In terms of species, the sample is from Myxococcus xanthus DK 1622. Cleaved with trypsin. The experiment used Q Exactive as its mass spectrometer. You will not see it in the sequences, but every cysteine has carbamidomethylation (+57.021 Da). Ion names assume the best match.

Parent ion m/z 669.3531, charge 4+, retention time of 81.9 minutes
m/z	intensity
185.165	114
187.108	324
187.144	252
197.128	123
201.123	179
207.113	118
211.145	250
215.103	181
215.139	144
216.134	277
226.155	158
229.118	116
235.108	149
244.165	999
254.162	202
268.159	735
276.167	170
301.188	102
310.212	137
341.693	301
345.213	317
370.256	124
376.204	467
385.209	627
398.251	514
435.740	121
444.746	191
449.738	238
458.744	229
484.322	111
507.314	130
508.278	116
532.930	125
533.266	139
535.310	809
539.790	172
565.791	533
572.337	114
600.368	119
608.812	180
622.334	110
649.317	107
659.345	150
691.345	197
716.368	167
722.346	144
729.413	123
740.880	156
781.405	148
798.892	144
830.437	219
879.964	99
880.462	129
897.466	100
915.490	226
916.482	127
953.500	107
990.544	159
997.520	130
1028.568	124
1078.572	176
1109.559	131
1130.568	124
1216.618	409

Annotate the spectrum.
{"244.17": "y(2)", "345.21": "y(3)", "600.37": "y(6)", "729.41": "y(7)", "1216.62": "y(11)", "608.81": "y(11)^2+", "716.37": "y(13)^2+", "830.44": "y(15)^2+", "879.96": "y(16)^2+", "953.50": "y(17)^2+", "398.25": "b(4)", "535.31": "b(5)", "268.16": "b(5)^2+", "341.69": "b(6)^2+", "385.21": "b(7)^2+", "916.48": "b(8)", "458.74": "b(8)^2+", "508.28": "b(9)^2+", "1130.57": "b(10)", "565.79": "b(10)^2+", "622.33": "b(11)^2+", "226.16": "y(2)-H2O", "376.20": "b(7)-H2O^2+", "449.74": "b(8)-H2O^2+", "370.26": "a(4)", "507.31": "a(5)", "187.11": "VD-CO internal", "187.14": "IT-CO internal", "197.13": "IT-H2O internal", "201.12": "LS internal", "207.11": "FS-CO internal", "215.10": "VD internal", "215.14": "IT internal", "216.13": "SK internal", "229.12": "DL internal", "235.11": "FS internal", "880.46": "y(16)^2+ M+1"}

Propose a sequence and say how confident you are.
RAGLHFSFVDLSKPENFEAAITPK
Confidence: very strong, 99%
Close rivals: none

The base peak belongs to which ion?
The ion y(2) accounts for m/z 244.165: the last 2 residues (PK), charge 1+.

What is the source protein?
Cys/Met metabolism PLP-dependent enzyme (MXAN_2035, Q1DAQ9), residues 111 to 134.